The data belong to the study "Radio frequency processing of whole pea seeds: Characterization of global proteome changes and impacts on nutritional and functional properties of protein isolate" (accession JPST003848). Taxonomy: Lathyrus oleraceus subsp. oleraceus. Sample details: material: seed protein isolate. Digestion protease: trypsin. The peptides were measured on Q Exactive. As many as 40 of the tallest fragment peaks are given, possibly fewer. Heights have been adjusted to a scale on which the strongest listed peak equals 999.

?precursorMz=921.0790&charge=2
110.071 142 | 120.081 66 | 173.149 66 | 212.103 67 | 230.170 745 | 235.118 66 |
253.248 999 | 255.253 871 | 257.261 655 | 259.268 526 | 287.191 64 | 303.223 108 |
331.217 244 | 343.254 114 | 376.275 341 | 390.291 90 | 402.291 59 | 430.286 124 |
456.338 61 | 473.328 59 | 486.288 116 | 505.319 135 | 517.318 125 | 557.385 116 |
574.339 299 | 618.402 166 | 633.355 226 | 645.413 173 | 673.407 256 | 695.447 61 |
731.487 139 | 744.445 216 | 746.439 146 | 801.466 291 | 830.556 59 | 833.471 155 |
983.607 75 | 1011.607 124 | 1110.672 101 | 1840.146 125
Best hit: [+229.1629]-TVSGVAGPLVILEK[+229.1629]
Confidence: confident, 99%
PTMs: a TMT 6/10/11-plex tag on the N-terminus and a TMT 6/10/11-plex tag on K14
Mass error: -0.3 ppm
Intensity explained: 44%
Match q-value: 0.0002
Observed mass: 1840.143 Da
Order not fixed by the main ion series: P8-L9
Peak assignments: y1 (376.275); y2 (505.319); y3 (618.402); y4 (731.487); y5 (830.556); b1 (331.217); b2 (430.286); b3 (517.318); b4 (574.339); b5 (673.407); b6 (744.445); b7 (801.466); b9 (1011.607); b10 (1110.672); a1 (303.223); a2 (402.291); a5 (645.413); a9 (983.607); whole tag (230.170)